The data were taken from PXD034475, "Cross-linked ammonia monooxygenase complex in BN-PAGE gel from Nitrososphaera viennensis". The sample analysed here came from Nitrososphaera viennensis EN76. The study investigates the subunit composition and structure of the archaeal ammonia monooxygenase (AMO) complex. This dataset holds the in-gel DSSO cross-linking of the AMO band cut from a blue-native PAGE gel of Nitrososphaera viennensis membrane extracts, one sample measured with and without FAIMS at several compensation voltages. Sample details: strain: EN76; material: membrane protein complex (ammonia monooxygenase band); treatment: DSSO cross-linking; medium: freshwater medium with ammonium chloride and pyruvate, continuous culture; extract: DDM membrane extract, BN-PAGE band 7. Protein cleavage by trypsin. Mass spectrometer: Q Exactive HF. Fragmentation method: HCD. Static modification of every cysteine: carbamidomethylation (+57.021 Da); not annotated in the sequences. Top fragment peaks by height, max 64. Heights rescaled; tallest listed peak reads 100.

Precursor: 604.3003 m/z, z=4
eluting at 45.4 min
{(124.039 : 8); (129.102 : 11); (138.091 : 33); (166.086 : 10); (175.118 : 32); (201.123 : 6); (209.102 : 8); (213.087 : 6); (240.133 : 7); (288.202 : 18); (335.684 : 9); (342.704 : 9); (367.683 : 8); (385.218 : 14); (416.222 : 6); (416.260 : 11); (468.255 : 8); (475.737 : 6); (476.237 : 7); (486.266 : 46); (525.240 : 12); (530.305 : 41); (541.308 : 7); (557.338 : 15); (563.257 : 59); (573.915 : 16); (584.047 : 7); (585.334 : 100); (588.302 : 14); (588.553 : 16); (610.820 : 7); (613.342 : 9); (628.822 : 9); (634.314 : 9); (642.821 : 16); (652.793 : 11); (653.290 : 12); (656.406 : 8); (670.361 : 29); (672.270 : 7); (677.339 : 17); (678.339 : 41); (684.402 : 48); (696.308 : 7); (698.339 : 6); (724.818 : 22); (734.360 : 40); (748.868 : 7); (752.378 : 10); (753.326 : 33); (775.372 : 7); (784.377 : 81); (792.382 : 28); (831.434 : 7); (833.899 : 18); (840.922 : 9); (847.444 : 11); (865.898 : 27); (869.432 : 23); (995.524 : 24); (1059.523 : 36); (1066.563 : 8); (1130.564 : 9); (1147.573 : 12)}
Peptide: RIDTVVM[+15.9949]STQHAPDIGM[+15.9949]NQLR, firm, 99%
Chemical formula: C99H168N32O34S2
Error: -5.0 ppm
Intensity explained: 75%
Source protein: Methionine adenosyltransferase (metK, A0A060HM19)
Organism: Nitrososphaera viennensis
Precursor neutral mass: 2413.172 Da
Residues the ladder does not order: R1-D3, P13-D14
Peak identities: b5 = 585.334, b14++ = 784.377, b6 = 684.402, b4 = 486.266, b12++ = 678.339, y4 = 530.305, y6 = 734.360, y9 = 1059.523, y1 = 175.118, y6-CH4SO = 670.361, y14++ = 792.382, y15++ = 865.898, y9-CH4SO = 995.524, b16++ = 869.432, y15-CH4SO++ = 833.899, y2 = 288.202, y5 = 677.339, b11++ = 642.821, precursor-CH4SO++++ iso1 = 588.553, a5 = 557.338, b3 = 385.218, precursor-CH4SO++++ = 588.302, b10 = 1147.573, y3 = 416.260, y7 = 847.444, y10 = 1130.564, y11++ = 634.314, y5-CH4SO = 613.342, b6++ = 342.704, y6-CH4SO++ = 335.684, b15++ = 840.922, y6++ = 367.683, int. HA = 209.102, a6 = 656.406, y10-CH4SO = 1066.563, b4-H2O = 468.255, y13++ = 748.868, b7 = 831.434, b14-H2O++ = 775.372, int. PD = 213.087, int. TV = 201.123, y12++ = 698.339, b7++ = 416.222